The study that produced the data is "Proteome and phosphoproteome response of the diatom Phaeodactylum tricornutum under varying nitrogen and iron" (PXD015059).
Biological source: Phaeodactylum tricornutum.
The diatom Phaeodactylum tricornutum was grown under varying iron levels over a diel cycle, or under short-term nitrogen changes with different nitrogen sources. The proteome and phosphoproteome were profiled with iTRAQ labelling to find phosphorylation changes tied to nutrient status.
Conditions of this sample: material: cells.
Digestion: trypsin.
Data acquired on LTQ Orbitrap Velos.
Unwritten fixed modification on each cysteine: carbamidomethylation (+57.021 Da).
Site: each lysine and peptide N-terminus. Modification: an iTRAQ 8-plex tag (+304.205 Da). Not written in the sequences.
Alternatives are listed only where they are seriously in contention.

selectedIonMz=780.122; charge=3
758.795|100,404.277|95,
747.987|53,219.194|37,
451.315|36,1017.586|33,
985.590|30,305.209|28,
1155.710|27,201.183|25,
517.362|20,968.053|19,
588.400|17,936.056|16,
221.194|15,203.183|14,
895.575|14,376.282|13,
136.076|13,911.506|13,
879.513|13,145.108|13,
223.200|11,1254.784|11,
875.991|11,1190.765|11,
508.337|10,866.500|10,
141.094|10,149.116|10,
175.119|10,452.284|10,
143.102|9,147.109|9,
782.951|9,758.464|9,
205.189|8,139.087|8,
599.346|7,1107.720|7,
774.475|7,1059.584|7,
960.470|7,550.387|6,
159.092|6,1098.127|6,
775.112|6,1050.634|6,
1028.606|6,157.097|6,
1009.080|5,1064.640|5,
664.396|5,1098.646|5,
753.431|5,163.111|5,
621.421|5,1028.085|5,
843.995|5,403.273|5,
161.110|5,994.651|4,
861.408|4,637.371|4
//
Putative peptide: VIAWGLSLERPTM(ox)IK (confidence 0.90)
PTMs: oxidation on M13
Calculated monoisotopic mass: 2337.3704 Da
Intensity explained: 43%
Cleavages seen: 5 of 14
Residues the ladder does not order: G5-I14
Matched peaks:
y1+ 451.315
y11++ 782.951
y12++ 875.991
y13++ 911.506
y14++ 968.053
b1+ 404.277
b2+ 517.362
b3+ 588.400
b4+ 774.475
y12-CH4SO++ 843.995
y13-CH4SO++ 879.513
y14-CH4SO++ 936.056
a1+ 376.282
p-CH4SO+++ 758.795
imm. W 159.092
tag ion 305.209